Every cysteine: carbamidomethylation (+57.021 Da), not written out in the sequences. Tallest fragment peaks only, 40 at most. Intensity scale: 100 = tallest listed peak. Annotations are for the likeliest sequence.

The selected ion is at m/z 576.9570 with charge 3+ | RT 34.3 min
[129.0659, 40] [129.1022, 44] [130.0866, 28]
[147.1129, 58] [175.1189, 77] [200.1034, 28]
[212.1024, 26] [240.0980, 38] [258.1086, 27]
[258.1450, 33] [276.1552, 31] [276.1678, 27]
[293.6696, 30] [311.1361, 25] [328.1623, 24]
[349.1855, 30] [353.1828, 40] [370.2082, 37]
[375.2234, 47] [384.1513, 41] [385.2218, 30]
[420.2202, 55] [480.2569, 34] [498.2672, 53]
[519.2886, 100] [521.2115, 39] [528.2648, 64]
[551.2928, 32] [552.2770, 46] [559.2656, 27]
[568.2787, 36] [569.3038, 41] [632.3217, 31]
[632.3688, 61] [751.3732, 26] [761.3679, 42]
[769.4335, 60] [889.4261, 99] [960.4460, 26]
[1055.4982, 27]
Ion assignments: 147.1129: y1 +K, 276.1552: y2 +E, 375.2234: y3 +V, 632.3217: y5 +QE, 761.3679: y6 +E, 889.4261: y8 +GA, 370.2082: b3 +QLQ, 498.2672: b4 +Q, 569.3038: b5 +A, 129.1022: y1-18, 130.0866: y1-17, 258.1450: y2-18, 353.1828: b3-17, 480.2569: b4-18, 551.2928: b5-18, 552.2770: b5-17, 751.3732: b7-17, 129.0659: int AG, 200.1034: int QA, 240.0980: int EQ-18, 258.1086: int EQ, 328.1623: int QQA
Best candidate: QLQQAQAAGAEQEVEK at M+1
ID confidence: 0.90
Lower-ranked matches: nothing close
Modified residues: none; Protein match: Flap endonuclease 1 (FEN1, P39748); Neutral mass: 1727.849 Da (M+1 peak)

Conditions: The sample under study is from Homo sapiens. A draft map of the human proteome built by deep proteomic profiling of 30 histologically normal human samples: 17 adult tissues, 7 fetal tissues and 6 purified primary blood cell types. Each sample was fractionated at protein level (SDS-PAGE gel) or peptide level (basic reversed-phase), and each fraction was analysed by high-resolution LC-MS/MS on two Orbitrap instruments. Experimental condition: clinical group: histologically normal; time: adult; material: ovary; extract: basic reversed-phase peptide fractionation; method: basic reversed-phase fractionation, LTQ Orbitrap Elite; fraction: 12. The proteins were cleaved with trypsin. Peptide fragmentation: HCD.